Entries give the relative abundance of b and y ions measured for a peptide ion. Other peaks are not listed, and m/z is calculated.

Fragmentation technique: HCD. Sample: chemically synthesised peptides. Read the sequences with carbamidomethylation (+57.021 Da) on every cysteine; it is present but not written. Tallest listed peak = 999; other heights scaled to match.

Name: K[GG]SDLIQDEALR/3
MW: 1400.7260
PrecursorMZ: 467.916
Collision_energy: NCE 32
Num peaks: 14
175.119 220 y1+
288.203 130 y2+
330.177 40 b2+
359.240 330 y3+
366.188 20 y6++
445.204 200 b3+
488.283 420 y4+
558.288 999 b4+
603.310 929 y5+
671.372 280 b5+
731.368 659 y6+
799.431 10 b6+
844.452 30 y7+
914.458 10 b7+

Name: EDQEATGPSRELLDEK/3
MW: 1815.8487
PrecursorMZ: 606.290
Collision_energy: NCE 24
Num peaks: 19
147.113 20 y1+
245.077 40 b2+
276.155 140 y2+
373.135 30 b3+
391.182 20 y3+
451.751 10 y7++
502.178 20 b4+
504.266 30 y4+
543.793 180 y9++
572.304 829 y10++
573.215 10 b5+
617.350 10 y5+
622.828 999 y11++
658.346 949 y12++
722.868 609 y13++
746.393 10 y6+
771.358 20 b14++
786.897 220 y14++
844.410 60 y15++

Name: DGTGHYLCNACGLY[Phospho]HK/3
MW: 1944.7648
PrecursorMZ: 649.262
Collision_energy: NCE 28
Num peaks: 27
147.113 290 y1+
284.172 130 y2+
349.157 150 y5++
429.172 270 y6++
452.685 130 b8++
464.691 210 y7++
468.184 70 b5+
509.706 250 b9++
521.712 140 y8++
527.201 250 y3+
545.225 410 b10++
601.728 130 y9++
631.247 270 b6+
640.285 330 y4+
658.270 50 y10++
697.307 999 y5+
739.801 170 y11++
744.331 430 b7+
808.331 160 y12++
836.842 60 y13++
857.338 509 y6+
887.365 50 y14++
904.362 320 b8+
928.375 270 y7+
1018.405 210 b9+
1042.418 200 y8+
1089.442 360 b10+

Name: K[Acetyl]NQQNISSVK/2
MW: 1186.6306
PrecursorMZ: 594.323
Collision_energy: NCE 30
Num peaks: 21
147.113 390 y1+
246.181 190 y2+
285.156 859 b2+
328.162 10 b5++
333.213 360 y3+
384.704 30 b6++
413.214 350 b3+
420.245 889 y4+
428.220 10 b7++
452.248 40 y8++
509.270 70 y9++
533.329 210 y5+
541.273 110 b4+
647.372 480 y6+
655.316 150 b5+
768.400 160 b6+
775.431 609 y7+
855.432 40 b7+
903.489 999 y8+
1017.532 749 y9+
1041.532 10 b9+

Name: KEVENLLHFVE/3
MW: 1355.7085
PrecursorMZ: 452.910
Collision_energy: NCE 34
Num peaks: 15
148.060 999 y1+
258.145 50 b2+
357.213 140 b3+
394.197 20 y3+
482.267 669 b8++
486.256 120 b4+
531.256 60 y4+
555.801 110 b9++
600.299 160 b5+
605.335 20 b10++
644.340 70 y5+
713.383 80 b6+
757.424 20 y6+
826.467 320 b7+
963.526 80 b8+

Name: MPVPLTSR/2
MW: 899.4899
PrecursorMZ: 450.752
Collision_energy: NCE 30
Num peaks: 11
175.119 20 y1+
229.101 100 b2+
287.171 200 y5++
328.169 290 b3+
336.706 20 y6++
363.199 30 y3+
385.232 30 y7++
476.283 40 y4+
573.336 999 y5+
672.404 170 y6+
769.457 290 y7+

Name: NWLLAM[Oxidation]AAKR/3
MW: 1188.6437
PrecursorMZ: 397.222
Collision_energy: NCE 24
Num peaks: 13
175.119 60 y1+
296.665 90 y5++
301.130 120 b2+
303.214 20 y2+
332.184 310 y6++
374.251 60 y3+
388.726 719 y7++
414.214 40 b3+
445.268 999 y8++
538.308 70 y9++
592.324 90 y5+
663.361 240 y6+
776.445 70 y7+

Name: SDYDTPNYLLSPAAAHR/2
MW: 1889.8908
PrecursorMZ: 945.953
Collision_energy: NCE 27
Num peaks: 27
175.119 100 y1+
203.066 70 b2+
312.178 100 y2+
366.130 50 b3+
383.215 140 y3+
454.252 50 y4+
481.157 170 b4+
525.289 20 y5+
582.204 290 b5+
622.342 709 y6+
655.354 470 y12++
679.257 10 b6+
705.878 260 y13++
709.374 839 y7+
763.392 20 y14++
822.458 669 y8+
844.923 60 y15++
935.542 529 y9+
956.363 90 b8+
1069.447 50 b9+
1098.605 180 y10+
1182.531 50 b10+
1212.648 100 y11+
1269.563 20 b11+
1309.701 999 y12+
1410.749 60 y13+
1525.776 20 y14+